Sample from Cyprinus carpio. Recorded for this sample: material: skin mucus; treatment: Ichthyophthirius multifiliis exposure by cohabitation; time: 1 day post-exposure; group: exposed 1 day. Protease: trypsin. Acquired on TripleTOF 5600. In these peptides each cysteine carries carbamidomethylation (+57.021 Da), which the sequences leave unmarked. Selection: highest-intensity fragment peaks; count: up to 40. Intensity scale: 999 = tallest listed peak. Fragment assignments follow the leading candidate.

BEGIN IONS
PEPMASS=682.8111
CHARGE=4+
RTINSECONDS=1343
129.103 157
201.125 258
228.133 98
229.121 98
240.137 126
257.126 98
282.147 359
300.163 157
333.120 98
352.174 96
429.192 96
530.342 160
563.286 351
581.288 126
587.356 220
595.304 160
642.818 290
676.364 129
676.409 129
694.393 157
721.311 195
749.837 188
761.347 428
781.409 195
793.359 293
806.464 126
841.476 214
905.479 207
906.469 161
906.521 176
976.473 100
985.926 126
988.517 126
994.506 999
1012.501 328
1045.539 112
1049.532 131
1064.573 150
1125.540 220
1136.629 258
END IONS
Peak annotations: 530.342 -> y5, 587.356 -> y6 +G, 905.479 -> y10, 721.311 -> y16^2+, 749.837 -> y17^2+ +G, 793.359 -> y18^2+ +S, 581.288 -> b5, 781.409 -> b7 +IS, 1012.501 -> b10 +SGS, 129.103 -> y1-H2O, 761.347 -> y18-CH4SO^2+, 563.286 -> b5-H2O, 282.147 -> b5-H2O^2+, 676.364 -> b6-H2O, 1125.540 -> b11-H2O, 228.133 -> GGI internal
Peptide candidates: {"KTSYTISSGSMSGGM(ox)SGGMGGGM(ox)GGGIRK": 0.35, "KTSYTISSGSMSGGMSGGM(ox)GGGM(ox)GGGIRK": 0.35, "KTSYTISSGSMSGGM(ox)SGGM(ox)GGGMGGGIRK": 0.15}
The site of the modification is ambiguous.
Precursor neutral mass: 2727.215 Da